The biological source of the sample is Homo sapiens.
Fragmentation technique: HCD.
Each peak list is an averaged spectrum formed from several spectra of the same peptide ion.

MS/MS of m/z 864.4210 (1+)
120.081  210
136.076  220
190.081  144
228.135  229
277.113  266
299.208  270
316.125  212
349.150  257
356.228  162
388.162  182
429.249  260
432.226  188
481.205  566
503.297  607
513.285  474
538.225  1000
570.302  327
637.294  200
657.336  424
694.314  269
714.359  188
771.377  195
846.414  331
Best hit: GLGVGFGSGGG
How sure: confident
Modifications: none; Intensity explained: 74%; Bonds covered: 6 of 10; From protein: Keratin, type II cytoskeletal 5 (KRT5, P13647); Protein's organism: Homo sapiens; Residues whose order the peaks leave open: G1-L2, F6-G7
Interpreted peaks: 190.081: y3, 277.113: y4, 481.205: y6, 538.225: y7, 637.294: y8, 694.314: y9, 228.135: b3, 316.125: y5-18, 513.285: b6-18, 570.302: b7-18, 657.336: b8-18, 714.359: b9-18, 771.377: b10-18, 846.414: parent-18, 349.150: int(GFGS), 120.081: immonium F